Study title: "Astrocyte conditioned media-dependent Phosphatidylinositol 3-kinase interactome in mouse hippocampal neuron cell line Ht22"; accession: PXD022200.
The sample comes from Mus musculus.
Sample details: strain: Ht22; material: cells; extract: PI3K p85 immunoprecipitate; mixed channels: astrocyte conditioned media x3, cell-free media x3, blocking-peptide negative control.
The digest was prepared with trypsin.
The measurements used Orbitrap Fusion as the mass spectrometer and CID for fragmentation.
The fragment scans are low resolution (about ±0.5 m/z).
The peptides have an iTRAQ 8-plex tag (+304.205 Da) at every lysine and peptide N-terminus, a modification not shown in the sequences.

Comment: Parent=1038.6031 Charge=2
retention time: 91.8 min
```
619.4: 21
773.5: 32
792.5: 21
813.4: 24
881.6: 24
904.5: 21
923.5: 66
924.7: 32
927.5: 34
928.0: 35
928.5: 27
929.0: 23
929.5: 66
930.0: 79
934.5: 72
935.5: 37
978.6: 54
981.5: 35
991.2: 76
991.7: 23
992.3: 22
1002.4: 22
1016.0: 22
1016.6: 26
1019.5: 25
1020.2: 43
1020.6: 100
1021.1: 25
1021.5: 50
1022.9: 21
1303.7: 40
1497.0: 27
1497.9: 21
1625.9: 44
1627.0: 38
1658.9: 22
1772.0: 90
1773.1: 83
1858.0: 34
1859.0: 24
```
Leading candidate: IAQRPGPMELVEK - 0.90
Formula: C78[13C]14H158N24[15N]2O25S | Mass error: -5.1 ppm | Share of listed intensity explained: 19% | Bond coverage: 6 of 12 | Stretches of unproven order: A2-R4, P5-G6, P7-E9, L10-V11
Annotation:
| m/z | ion |
|---|---|
| 773.5 | b4 |
| 792.5 | y4 |
| 904.5 | y5-17 |
| 927.5 | b6 |
| 1303.7 | y9 |
| 1497.0 | b11 |
| 1497.9 | b11 iso1 |
| 1625.9 | b12 |
| 1627.0 | b12 iso1 |
| 1658.9 | y12 |